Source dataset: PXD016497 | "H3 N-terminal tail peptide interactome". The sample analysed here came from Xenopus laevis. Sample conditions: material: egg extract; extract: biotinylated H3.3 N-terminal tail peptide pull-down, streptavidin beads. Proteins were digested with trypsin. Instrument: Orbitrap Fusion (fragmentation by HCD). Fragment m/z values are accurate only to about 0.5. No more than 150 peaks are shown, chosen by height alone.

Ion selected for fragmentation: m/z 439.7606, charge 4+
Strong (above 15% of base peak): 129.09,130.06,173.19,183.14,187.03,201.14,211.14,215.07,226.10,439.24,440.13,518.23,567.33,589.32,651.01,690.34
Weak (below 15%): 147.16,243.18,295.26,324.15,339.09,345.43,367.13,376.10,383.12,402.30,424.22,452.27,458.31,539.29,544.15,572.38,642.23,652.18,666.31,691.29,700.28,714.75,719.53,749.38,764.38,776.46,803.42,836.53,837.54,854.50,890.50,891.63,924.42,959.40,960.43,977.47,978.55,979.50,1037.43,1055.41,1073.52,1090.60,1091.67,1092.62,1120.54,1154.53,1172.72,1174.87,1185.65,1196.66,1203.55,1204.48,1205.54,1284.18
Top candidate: VDLKPLLSSLTANKEK
Estimated probability: 0.99
Formula: C78H138N20O25
Calculated monoisotopic mass: 1755.0142 Da
Error: -0.5 ppm
Matched intensity: 50%
Backbone bonds with an ion: 12 of 15
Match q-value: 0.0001
Explained peaks:
129.09 y1-H2O+
147.16 y1+
187.03 a2+
215.07 b2+
295.26 y5++
402.30 y7++ or y11+++
518.23 y4+
589.32 y5+
651.01 y12++
666.31 b6+
690.34 y6+
691.29 y6+ iso1
714.75 y13++
803.42 y7+
890.50 y8+
891.63 y8+ iso1
959.40 y9-H2O+
960.43 y9-H2O+ iso1
977.47 y9+
978.55 y9+ iso1
1073.52 y10-NH3+
1090.60 y10+
1091.67 y10+ iso1
1203.55 y11+
1204.48 y11+ iso1